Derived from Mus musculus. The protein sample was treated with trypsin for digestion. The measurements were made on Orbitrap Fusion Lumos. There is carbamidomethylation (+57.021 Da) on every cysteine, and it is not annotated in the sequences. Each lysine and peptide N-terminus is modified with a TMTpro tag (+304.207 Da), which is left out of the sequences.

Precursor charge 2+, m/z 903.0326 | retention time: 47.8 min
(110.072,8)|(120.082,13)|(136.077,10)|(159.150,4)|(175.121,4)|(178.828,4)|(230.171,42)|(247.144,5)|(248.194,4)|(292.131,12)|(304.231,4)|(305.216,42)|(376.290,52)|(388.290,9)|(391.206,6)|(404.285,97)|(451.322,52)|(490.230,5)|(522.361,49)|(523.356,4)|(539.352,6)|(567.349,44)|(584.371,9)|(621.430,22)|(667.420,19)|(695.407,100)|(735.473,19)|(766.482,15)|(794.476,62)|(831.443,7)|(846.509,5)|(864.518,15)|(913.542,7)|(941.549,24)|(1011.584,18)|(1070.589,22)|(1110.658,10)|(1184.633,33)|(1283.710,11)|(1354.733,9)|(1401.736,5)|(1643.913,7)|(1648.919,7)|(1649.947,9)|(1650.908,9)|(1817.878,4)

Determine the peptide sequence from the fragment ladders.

The precursor at m/z 903.0326 with charge 2+ has a neutral mass of 1804.051 Da.

y series (read from the C-terminus; start 19.018, water plus a proton):
y1 451.322: +432.304 = K(+304.21)
y2 522.361: +71.039 = A
y3 621.430: +99.069 = V
y4 735.473: +114.043 = N
y5 864.518: +129.045 = E
y6 1011.584: +147.066 = F
y7 1110.658: +99.074 = V
Remaining mass between the last y ion and MH+: 694.40 = an unread stretch

b ions read from the N-terminal end; the starting point is a proton (1.007):
b1 404.285: +403.278 = V with the terminal +304.21
b2 567.349: +163.064 = Y
b3 695.407: +128.058 = Q
b4 794.476: +99.069 = V
b5 941.549: +147.073 = F
b6 1070.589: +129.040 = E
b7 1184.633: +114.044 = N
b8 1283.710: +99.077 = V
b9 1354.733: +71.023 = A
From the end of the b ladder to the whole peptide (MH+, less water): 432.31 = K(+304.21)

The peptide assignment is VYQVFENVAK, for which the calculated mass is 1804.038 Da.

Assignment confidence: high, 99%
Peak labels: imm(F) = 120.082; imm(Y) = 136.077; internal-VF = 247.144; internal-YQ = 292.131; intact tag = 305.216; a(1) = 376.290; b(1) = 404.285; y(1) = 451.322; internal-VFEN = 490.230; y(2) = 522.361; a(2) = 539.352; b(2) = 567.349; y(3) = 621.430; a(3) = 667.420; b(3) = 695.407; y(4) = 735.473; a(4) = 766.482; b(4) = 794.476; y(5)-H2O = 846.509; y(5) = 864.518; b(5) = 941.549; y(6) = 1011.584; b(6) = 1070.589; y(7) = 1110.658; b(7) = 1184.633; b(8) = 1283.710; b(9) = 1354.733